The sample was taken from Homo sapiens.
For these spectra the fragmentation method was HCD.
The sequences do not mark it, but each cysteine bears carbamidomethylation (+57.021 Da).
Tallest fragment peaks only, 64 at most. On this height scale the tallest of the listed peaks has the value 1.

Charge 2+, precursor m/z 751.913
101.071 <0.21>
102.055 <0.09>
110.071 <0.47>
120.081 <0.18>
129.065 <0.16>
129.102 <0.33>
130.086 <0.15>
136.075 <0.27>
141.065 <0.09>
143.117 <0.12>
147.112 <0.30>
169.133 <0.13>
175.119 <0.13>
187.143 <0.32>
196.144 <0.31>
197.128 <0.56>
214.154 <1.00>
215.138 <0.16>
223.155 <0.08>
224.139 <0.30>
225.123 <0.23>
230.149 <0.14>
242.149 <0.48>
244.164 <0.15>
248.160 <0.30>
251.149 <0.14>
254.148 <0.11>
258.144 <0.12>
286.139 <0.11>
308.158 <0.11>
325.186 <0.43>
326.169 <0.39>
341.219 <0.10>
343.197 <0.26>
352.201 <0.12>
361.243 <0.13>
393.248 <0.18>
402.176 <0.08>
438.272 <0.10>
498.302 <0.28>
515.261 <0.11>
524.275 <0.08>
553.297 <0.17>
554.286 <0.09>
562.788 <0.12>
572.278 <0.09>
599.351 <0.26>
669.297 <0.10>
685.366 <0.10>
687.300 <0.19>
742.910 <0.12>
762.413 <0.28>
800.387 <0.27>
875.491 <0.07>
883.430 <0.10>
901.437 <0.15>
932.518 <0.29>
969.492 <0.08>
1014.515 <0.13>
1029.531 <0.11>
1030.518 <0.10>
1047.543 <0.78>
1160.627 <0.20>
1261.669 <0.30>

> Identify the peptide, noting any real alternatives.
QLTLN[Deamidated]GIYTHITK, 99%

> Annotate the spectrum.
{"101.071": "a1", "110.071": "Imm-H", "129.102": "y1-H2O", "130.086": "y1-NH3", "136.075": "Imm-Y", "147.112": "y1", "187.143": "internal-LT-CO", "197.128": "internal-LT-H2O", "214.154": "a2", "215.138": "internal-LT", "223.155": "internal-HI-CO", "224.139": "b2-H2O", "225.123": "b2-NH3", "230.149": "y2-H2O", "242.149": "b2", "248.160": "y2", "251.149": "internal-HI", "286.139": "internal-LN[Deamidated]G", "325.186": "b3-H2O", "326.169": "b3-NH3", "343.197": "b3", "361.243": "y3", "402.176": "internal-YTH", "438.272": "b4-H2O", "498.302": "y4", "515.261": "internal-IYTH", "524.275": "y9(2+)", "553.297": "b5-H2O", "562.788": "b10-H2O(2+)", "599.351": "y5", "742.910": "p-H2O(2+)", "762.413": "y6", "875.491": "y7", "932.518": "y8", "1029.531": "y9-H2O", "1030.518": "y9-NH3", "1047.543": "y9", "1160.627": "y10", "1261.669": "y11"}

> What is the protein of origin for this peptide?
Forkhead box protein K2 (FOXK2, Q01167), residues 278 to 290.

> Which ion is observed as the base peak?
mz=214.154; ion=a2; description=the first 2 residues (QL), charge 1+, minus CO